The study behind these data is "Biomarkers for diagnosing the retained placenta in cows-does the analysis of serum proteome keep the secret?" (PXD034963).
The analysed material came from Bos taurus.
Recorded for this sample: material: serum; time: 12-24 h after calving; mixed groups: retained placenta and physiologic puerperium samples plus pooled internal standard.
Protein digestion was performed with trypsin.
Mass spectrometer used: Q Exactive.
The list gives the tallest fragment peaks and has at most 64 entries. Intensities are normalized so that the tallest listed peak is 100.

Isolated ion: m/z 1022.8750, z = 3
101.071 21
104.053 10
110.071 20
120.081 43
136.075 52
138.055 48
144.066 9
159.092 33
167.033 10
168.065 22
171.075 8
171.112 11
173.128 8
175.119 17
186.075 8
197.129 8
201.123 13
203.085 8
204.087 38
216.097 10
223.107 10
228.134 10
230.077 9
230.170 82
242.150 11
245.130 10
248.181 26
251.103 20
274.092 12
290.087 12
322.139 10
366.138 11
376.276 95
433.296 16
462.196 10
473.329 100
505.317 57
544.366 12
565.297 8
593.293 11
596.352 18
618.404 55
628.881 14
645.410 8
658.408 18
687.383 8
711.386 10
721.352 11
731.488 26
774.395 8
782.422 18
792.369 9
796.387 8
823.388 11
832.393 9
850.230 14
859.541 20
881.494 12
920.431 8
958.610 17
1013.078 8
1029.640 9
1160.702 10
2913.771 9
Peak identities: 376.276 = y1 +K[+229.1629] | 505.317 = y2 +E | 618.404 = y3 +L | 731.488 = y4 +L | 859.541 = y5 +Q | 958.610 = y6 +V | 1029.640 = y7 +A | 1160.702 = y8 +M | 251.103 = b2 +SY | 322.139 = b3 +A | 593.293 = b6 +TGI | 721.352 = b7 +Q | 628.881 = y9-NH3++ | 462.196 = b5-H2O | 223.107 = a2 | 565.297 = a6 | 216.097 = GGT internal | 101.071 = immonium Q | 104.053 = immonium M | 136.075 = immonium Y | 230.170 = tag ion
Proposed peptide: SYATGIQAQGGTNINDAMLMAVQLLEK[+229.1629]
P(correct): 90%
Modifications: a TMT 6/10/11-plex tag on K27 | Calculated mass: 3065.5728 Da | Error: +9.9 ppm | Intensity explained: 44% | Backbone bonds with an ion: 12 of 26 | Organism: Bos taurus | Precursor neutral mass: 3065.603 Da | Stretches of unproven order: S1-Y2, T4-I6, A8-L19